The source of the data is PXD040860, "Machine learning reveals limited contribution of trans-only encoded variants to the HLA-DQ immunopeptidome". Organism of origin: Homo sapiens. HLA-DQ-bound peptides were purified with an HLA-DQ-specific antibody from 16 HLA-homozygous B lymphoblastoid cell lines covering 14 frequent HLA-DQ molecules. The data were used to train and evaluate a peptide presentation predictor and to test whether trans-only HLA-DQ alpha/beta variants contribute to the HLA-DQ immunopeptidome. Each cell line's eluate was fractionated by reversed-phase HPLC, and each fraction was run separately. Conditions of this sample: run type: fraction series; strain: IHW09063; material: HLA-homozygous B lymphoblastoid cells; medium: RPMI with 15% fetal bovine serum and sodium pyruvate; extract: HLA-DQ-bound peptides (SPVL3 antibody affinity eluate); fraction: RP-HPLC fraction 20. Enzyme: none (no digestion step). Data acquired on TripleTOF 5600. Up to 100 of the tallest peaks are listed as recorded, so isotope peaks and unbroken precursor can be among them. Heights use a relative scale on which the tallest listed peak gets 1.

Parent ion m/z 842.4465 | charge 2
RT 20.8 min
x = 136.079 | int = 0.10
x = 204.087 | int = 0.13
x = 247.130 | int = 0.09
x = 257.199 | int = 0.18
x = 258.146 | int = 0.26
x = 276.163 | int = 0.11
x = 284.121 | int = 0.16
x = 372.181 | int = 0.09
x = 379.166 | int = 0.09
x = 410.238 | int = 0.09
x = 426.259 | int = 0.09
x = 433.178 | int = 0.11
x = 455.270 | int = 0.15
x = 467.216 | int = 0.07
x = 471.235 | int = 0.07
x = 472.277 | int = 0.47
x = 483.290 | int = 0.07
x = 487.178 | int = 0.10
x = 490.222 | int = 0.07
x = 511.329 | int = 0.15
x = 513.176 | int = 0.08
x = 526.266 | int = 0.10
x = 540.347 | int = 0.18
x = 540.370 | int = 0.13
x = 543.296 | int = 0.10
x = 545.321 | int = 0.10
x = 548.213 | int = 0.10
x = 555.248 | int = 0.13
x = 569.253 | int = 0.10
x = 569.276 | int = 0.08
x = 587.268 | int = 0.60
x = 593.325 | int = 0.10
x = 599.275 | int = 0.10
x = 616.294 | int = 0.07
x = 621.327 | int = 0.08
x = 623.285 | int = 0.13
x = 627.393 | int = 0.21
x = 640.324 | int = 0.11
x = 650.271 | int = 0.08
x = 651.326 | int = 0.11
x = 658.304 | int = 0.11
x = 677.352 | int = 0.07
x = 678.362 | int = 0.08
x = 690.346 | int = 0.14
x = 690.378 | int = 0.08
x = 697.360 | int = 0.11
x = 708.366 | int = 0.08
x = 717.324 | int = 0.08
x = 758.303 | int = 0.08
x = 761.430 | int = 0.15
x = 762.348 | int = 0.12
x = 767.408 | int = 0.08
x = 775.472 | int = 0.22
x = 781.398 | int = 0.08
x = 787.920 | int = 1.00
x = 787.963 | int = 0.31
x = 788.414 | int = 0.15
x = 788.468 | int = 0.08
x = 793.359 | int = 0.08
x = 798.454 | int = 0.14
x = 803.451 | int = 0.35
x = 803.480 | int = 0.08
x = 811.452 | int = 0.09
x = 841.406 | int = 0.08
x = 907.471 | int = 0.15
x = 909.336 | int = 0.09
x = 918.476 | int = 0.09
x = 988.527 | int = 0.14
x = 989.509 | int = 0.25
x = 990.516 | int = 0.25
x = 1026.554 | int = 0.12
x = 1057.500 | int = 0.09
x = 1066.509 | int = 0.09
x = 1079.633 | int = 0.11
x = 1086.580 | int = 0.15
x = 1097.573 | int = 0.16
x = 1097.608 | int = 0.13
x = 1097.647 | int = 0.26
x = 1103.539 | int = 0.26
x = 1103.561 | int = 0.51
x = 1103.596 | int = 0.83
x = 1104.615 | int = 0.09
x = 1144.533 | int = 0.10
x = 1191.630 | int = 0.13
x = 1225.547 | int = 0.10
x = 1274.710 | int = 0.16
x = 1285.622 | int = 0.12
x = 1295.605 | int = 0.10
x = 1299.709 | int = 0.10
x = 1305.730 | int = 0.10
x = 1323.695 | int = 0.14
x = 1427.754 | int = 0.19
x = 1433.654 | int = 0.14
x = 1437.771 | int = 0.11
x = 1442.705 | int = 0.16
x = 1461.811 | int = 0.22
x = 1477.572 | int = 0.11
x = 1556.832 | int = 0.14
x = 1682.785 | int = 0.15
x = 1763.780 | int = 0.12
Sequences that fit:
#1 GKQLISGNLDAPEGGLD: 99%
Modified residues: none | Calculated monoisotopic mass: 1682.8475 Da | Mass error: +18.4 ppm | Cleavages seen: 8 of 16 | Source protein: Integrin beta-2 (ITGB2, P05107) | Protein positions: 222-238 | Species: Homo sapiens | Precursor neutral mass: 1682.878 Da
Assignments: y2 247.130; b4-NH3 410.238; y5 490.222; b5 540.347; y6-H2O 569.253; y6 587.268; b6 627.393; y7-H2O 640.324; y7 658.304; b16-NH3^2 767.408; b8-NH3 781.398; b8 798.454; b10 1026.554; y11 1057.500; b11-H2O 1079.633; b11 1097.608; y12 1144.533; b13-H2O 1305.730; b13 1323.695; b15 1437.771